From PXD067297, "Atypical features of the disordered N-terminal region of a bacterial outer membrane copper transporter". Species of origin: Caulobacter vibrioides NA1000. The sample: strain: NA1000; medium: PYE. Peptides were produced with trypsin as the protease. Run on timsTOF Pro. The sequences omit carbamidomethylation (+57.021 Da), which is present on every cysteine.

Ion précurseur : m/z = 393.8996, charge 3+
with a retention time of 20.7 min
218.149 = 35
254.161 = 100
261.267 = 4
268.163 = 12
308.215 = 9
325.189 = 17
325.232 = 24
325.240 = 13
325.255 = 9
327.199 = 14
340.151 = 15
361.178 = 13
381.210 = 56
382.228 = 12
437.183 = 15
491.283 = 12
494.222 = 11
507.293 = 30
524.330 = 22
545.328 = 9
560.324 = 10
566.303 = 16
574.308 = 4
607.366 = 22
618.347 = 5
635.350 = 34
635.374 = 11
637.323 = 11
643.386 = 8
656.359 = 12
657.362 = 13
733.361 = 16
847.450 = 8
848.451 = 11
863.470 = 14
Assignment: PRVPGQIDVAK [high]
Chemical formula: C52H90N16O15 | Calculated mass: 1178.6772 Da | Matched intensity: 31% | Cleavages seen: 4 of 10 | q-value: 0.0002 | Organism: Caulobacter vibrioides | Order taken from the database: P1-R2, V3-Q6, I7-D8, A10-K11
Marked peaks:
218.149 = 35 "y2"
254.161 = 100 "b2"
261.267 = 4 "?"
268.163 = 12 "?"
308.215 = 9 "?"
325.189 = 17 "?"
325.232 = 24 "a3"
325.240 = 13 "?"
325.255 = 9 "?"
327.199 = 14 "?"
340.151 = 15 "?"
361.178 = 13 "?"
381.210 = 56 "?"
382.228 = 12 "?"
437.183 = 15 "?"
491.283 = 12 "?"
494.222 = 11 "?"
507.293 = 30 "?"
524.330 = 22 "?"
545.328 = 9 "y5"
560.324 = 10 "?"
566.303 = 16 "?"
574.308 = 4 "?"
607.366 = 22 "?"
618.347 = 5 "?"
635.350 = 34 "?"
635.374 = 11 "?"
637.323 = 11 "?"
643.386 = 8 "?"
656.359 = 12 "y6-NH3"
657.362 = 13 "?"
733.361 = 16 "?"
847.450 = 8 "?"
848.451 = 11 "?"
863.470 = 14 "b8"